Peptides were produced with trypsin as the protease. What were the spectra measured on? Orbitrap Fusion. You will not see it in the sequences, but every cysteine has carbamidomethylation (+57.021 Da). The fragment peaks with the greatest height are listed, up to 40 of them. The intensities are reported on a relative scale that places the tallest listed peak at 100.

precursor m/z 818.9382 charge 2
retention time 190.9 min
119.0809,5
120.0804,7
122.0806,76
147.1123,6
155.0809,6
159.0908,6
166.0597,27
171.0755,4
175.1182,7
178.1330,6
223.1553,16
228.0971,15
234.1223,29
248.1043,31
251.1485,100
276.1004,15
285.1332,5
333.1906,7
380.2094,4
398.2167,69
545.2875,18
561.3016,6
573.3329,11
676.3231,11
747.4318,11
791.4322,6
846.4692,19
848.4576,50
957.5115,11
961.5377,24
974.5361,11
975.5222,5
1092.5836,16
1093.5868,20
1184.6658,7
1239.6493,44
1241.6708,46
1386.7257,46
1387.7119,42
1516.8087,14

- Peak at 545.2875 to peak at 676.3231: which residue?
  Taking the difference yields 131.0356, in agreement with methionine (M), residue mass 131.0405.

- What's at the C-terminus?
  That is arginine (R).

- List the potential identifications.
  LHFFMIGFAPLTSR, probability 99%

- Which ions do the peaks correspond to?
  * 120.0804 = immonium F
* 175.1182 = y1
* 223.1553 = a2
* 251.1485 = b2
* 285.1332 = internal HF
* 380.2094 = b3-H2O
* 398.2167 = b3
* 545.2875 = b4
* 573.3329 = y5
* 676.3231 = b5
* 791.4322 = y7
* 848.4576 = y8
* 961.5377 = y9
* 1092.5836 = y10
* 1093.5868 = y10 iso1
* 1239.6493 = y11
* 1386.7257 = y12

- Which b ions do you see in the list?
  b2, b3, b4 and b5.

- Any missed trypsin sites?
  No, none.